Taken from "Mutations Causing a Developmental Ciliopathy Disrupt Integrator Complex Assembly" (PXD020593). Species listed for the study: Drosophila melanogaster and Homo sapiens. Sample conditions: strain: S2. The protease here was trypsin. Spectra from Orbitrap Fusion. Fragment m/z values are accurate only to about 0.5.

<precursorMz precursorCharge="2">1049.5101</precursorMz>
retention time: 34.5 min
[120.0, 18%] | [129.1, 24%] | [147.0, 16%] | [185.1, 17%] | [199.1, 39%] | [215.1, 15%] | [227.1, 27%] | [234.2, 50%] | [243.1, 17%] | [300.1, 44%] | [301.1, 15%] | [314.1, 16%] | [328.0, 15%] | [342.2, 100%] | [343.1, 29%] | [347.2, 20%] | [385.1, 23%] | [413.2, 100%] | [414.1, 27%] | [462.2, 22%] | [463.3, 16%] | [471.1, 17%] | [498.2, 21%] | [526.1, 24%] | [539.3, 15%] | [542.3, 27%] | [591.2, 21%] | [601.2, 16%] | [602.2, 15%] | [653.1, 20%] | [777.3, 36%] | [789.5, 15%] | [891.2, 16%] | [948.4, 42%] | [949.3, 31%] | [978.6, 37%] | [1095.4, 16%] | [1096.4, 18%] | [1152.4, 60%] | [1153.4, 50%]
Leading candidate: LLDAIEQYGFGNWEDISK (very high, 99%)
PTMs: none | Calculated monoisotopic mass: 2097.0055 Da | Precursor mass error: +0.1 ppm | Explained intensity: 69% | Bond coverage: 13 of 17 | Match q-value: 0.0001 | From protein: Transcriptional adapter 2b (Ada2b, Q8I8V0) | Residues: 82-99
Fragment assignments: 147.0 (y1), 234.2 (y2), 347.2 (y3), 462.2 (y4), 591.2 (y5), 777.3 (y6), 891.2 (y7), 948.4 (y8), 1095.4 (y9), 1152.4 (y10), 227.1 (b2), 342.2 (b3), 413.2 (b4), 129.1 (y1-H2O), 539.3 (y9-H2O++), 199.1 (a2), 314.1 (a3), 385.1 (a4), 498.2 (a5), 120.0 (imm. F), 414.1 (b4 13C), 949.3 (y8 13C), 1153.4 (y10 13C)